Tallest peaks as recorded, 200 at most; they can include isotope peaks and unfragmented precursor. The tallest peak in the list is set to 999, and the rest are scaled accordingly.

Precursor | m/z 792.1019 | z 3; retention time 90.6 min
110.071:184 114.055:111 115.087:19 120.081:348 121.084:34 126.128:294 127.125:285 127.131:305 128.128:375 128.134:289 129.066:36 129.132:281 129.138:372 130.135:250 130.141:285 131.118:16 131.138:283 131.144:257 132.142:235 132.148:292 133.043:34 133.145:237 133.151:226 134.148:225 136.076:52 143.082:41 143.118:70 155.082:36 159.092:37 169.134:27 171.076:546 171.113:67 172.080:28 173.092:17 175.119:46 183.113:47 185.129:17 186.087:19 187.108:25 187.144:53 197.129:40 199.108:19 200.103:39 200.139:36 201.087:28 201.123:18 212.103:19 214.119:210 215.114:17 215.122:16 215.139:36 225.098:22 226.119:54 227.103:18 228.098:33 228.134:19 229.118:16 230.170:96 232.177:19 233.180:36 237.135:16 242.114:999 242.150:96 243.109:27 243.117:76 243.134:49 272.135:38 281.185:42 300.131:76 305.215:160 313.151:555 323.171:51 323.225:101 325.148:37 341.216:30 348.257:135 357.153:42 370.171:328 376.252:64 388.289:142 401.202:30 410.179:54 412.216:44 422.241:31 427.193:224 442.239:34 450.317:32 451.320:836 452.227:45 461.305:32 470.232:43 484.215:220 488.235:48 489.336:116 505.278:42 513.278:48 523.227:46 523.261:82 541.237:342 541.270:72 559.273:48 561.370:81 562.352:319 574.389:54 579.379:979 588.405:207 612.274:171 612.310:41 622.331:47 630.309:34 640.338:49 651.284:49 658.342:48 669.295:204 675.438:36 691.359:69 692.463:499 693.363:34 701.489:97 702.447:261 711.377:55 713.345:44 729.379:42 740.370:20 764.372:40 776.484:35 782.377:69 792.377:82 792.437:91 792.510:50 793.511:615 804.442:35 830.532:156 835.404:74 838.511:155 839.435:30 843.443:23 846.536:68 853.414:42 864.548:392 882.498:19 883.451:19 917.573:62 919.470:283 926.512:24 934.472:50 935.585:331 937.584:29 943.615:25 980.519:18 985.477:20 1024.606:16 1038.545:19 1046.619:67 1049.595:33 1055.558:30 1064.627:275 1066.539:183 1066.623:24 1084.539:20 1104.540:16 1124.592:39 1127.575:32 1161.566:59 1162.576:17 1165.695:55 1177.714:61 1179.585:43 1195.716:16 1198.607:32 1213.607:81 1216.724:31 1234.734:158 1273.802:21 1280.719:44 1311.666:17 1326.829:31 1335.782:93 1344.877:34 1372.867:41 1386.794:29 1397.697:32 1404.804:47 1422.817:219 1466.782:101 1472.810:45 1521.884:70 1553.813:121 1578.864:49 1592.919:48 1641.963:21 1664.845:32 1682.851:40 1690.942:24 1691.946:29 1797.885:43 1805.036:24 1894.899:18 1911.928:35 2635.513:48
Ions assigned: [(114.055, "b1"), (126.128, "tag reporter"), (127.125, "tag reporter"), (127.131, "tag reporter"), (128.128, "tag reporter"), (128.134, "tag reporter"), (129.066, "internal GA"), (129.132, "tag reporter"), (129.138, "tag reporter"), (130.135, "tag reporter"), (130.141, "tag reporter"), (131.138, "tag reporter"), (131.144, "tag reporter"), (132.142, "tag reporter"), (132.148, "tag reporter"), (133.145, "tag reporter"), (133.151, "tag reporter"), (134.148, "tag reporter"), (143.082, "a2"), (143.118, "internal GL-CO"), (155.082, "internal AT-H2O"), (171.076, "b2"), (171.113, "internal GL"), (172.080, "b2 13C"), (173.092, "internal AT"), (185.129, "internal LA"), (186.087, "internal AGG"), (187.108, "internal VS"), (187.144, "internal TL-CO"), (197.129, "internal TL-H2O"), (200.103, "internal GAA"), (201.087, "internal EA"), (214.119, "a3"), (215.122, "a3 13C"), (215.139, "internal TL"), (242.114, "b3"), (242.150, "internal LQ"), (243.109, "internal AGGG"), (243.117, "b3 13C"), (243.134, "internal LE"), (305.215, "cleaved tag"), (313.151, "b4"), (341.216, "internal GLAV"), (370.171, "b5"), (401.202, "internal TGLE"), (427.193, "b6"), (451.320, "y1"), (484.215, "b7"), (523.227, "b8-H2O"), (541.237, "b8"), (561.370, "y2-H2O"), (562.352, "y2-NH3"), (579.379, "y2"), (612.274, "b9"), (651.284, "b10-H2O"), (669.295, "b10"), (675.438, "y3-NH3"), (692.463, "y3"), (764.372, "b11-H2O"), (776.484, "y4-NH3"), (782.377, "b11"), (835.404, "b12-H2O"), (846.536, "y5-H2O"), (853.414, "b12"), (864.548, "y5"), (917.573, "y6-H2O"), (934.472, "b13-H2O"), (935.585, "y6"), (1046.619, "y7-H2O"), (1064.627, "y7"), (1177.714, "y8"), (1179.585, "b16-H2O"), (1216.724, "y9-H2O"), (1234.734, "y9"), (1335.782, "y10"), (1404.804, "y11-H2O"), (1422.817, "y11"), (1521.884, "y12"), (1592.919, "y13")]
Best candidate: (ac)-AGAAGGGGAGLAVSTGLEAATLQK(tmtpro)
Confidence: very strong
Runners-up: none found
Chemical formula: C95[13C]7H173N27[15N]2O35
Monoisotopic mass: 2373.2824 Da
Precursor error: +0.6 ppm
Matched intensity: 67%
Bonds covered: 22 of 23
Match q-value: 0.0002
From protein: Mitotic spindle organizing protein 2B (Mzt2b, A0ABK0M5Y9)
Organism: Rattus norvegicus

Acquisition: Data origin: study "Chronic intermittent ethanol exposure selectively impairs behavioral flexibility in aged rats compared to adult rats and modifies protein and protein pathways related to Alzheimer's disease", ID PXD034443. Species sampled: Rattus norvegicus. Sample conditions: material: hippocampus; time: young adult (8 weeks old at start); tmt mix: ethanol gavage and water gavage rats; fraction: 22. Digestion enzyme: trypsin. Mass spectrometer used: Q Exactive HF.